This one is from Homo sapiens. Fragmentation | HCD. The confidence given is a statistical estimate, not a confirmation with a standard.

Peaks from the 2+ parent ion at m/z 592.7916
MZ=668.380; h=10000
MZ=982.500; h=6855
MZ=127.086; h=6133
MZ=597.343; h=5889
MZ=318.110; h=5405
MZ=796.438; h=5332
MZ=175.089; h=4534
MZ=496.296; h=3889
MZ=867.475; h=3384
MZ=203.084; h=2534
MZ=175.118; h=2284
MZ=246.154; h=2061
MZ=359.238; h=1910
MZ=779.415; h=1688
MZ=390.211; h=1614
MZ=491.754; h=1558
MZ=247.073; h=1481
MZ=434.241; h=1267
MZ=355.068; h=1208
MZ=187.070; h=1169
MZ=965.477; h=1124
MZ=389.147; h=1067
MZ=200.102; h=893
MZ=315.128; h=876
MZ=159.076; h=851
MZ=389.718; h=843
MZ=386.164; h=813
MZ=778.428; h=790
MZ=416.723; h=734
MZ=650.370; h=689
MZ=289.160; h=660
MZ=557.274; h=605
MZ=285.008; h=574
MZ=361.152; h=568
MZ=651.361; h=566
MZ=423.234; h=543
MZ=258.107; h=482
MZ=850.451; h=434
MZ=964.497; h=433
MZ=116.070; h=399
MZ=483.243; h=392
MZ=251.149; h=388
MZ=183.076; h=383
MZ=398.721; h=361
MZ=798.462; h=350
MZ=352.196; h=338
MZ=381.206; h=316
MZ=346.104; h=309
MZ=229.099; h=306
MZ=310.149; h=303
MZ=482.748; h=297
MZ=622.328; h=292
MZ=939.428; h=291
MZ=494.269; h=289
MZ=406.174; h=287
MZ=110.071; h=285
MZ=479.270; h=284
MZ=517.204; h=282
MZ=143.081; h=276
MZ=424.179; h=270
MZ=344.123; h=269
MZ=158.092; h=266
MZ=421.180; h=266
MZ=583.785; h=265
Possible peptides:
- AMDAQATHLAR, probability 99%
PTMs: none
Chemical formula: C48H81N17O16S
Mass error: -6.9 ppm
From protein: RIB43A-like with coiled-coils protein 1 (RIBC1, Q8N443)
Taxon: Homo sapiens
Ion assignments:
110.071 immonium H
158.092 y1-NH3
159.076 DA-CO internal
175.089 a2
175.118 y1
187.070 DA internal
200.102 AQ internal
203.084 b2
246.154 y2
247.073 MD internal
251.149 HL internal
310.149 ATH internal
315.128 DAQ internal
318.110 b3
352.196 THL internal
359.238 y3
361.152 a4
386.164 DAQA internal
389.147 b4
389.718 y7-H2O^2
390.211 y7-NH3^2
398.721 y7^2
423.234 ATHL internal
434.241 y8^2
479.270 y4-NH3
482.748 y9-H2O^2
483.243 y9-NH3^2
491.754 y9^2
496.296 y4
517.204 b5
557.274 y10^2
583.785 precursor-H2O^2
597.343 y5
650.370 y6-H2O
668.380 y6
778.428 y7-H2O
779.415 y7-NH3
796.438 y7
850.451 y8-NH3
867.475 y8
939.428 b9
964.497 y9-H2O
965.477 y9-NH3
982.500 y9